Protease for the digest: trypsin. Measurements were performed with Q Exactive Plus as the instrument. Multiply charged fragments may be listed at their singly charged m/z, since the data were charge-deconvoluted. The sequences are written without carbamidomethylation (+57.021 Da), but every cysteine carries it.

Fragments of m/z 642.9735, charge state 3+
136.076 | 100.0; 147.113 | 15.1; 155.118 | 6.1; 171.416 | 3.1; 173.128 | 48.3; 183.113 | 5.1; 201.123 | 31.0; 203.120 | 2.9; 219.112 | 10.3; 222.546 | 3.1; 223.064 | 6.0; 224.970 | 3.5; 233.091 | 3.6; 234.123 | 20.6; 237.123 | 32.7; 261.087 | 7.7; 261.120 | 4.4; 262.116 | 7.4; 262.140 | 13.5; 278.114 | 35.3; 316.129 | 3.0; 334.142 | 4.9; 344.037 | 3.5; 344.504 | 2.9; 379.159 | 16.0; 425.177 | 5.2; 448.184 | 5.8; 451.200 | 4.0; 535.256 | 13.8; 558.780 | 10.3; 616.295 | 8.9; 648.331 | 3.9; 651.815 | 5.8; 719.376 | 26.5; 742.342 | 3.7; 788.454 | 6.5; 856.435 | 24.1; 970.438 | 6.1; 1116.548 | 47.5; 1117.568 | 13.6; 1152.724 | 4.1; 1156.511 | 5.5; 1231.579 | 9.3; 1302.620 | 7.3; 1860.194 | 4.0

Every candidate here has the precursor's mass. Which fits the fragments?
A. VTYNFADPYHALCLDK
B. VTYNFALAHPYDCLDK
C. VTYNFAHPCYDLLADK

Result: A, VTYNFADPYHALCLDK. Series b and y, matched ions: 13 for A, 8 for B and 7 for C.

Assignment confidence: 0.99
Matched peaks:
immonium Y	136.076
y1+	147.113
a2+	173.128
b2-H2O+	183.113
b2+	201.123
FA internal	219.112
y2+	262.140
YN internal	278.114
FAD internal	334.142
TYN internal	379.159
NFAD internal	448.184
y4+	535.256
y9++	558.780
y10++	616.295
y5+	648.331
y11++	651.815
y6+	719.376
y7+	856.435
y9+	1116.548
y10+	1231.579
y11+	1302.620